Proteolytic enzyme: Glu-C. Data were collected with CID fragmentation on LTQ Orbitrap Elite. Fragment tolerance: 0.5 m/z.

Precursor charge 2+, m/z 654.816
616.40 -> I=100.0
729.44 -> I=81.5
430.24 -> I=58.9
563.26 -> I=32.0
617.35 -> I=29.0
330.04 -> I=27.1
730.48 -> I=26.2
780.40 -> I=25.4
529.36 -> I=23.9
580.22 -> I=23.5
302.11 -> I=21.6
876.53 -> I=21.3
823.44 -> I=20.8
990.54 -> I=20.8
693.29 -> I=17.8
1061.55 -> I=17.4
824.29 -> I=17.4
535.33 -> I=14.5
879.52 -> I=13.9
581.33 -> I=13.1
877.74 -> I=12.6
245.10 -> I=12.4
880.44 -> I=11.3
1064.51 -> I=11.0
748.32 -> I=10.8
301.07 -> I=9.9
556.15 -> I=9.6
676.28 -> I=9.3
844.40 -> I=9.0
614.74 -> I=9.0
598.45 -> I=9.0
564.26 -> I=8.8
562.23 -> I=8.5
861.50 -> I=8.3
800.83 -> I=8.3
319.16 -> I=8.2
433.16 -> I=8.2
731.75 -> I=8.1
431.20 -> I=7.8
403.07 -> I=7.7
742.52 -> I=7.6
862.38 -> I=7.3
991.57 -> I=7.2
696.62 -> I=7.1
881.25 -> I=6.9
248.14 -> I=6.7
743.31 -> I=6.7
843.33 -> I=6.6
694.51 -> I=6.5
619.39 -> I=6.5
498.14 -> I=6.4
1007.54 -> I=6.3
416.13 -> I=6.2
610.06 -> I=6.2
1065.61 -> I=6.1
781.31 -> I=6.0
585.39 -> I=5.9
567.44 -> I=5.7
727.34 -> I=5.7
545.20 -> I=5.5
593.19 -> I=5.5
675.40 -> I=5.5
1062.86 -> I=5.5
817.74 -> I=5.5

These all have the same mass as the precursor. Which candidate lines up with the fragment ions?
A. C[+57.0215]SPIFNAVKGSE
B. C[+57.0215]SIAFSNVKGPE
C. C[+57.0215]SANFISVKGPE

C
Counting the matched b and y ions gives 3 for A, 13 for B and 19 for C.

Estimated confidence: 99%
Peaks accounted for: y2+ (245.10), b2+ (248.14), b3-H2O+ (301.07), y3+ (302.11), b3+ (319.16), b4-NH3+ (416.13), y4+ (430.24), y4+ 13C (431.20), b4+ (433.16), y5+ (529.36), b5-H2O+ (562.23), b5-NH3+ (563.26), b5-NH3+ 13C (564.26), b5+ (580.22), y6+ (616.40), y6+ 13C (617.35), b6-H2O+ (675.40), b6-NH3+ (676.28), b6+ (693.29), y7+ (729.44), y7+ 13C (730.48), b7+ (780.40), b7+ 13C (781.31), y8+ (876.53), b8+ (879.52), y9+ (990.54), y9+ 13C (991.57), b9+ (1007.54), y10+ (1061.55), b10+ (1064.51), b10+ 13C (1065.61)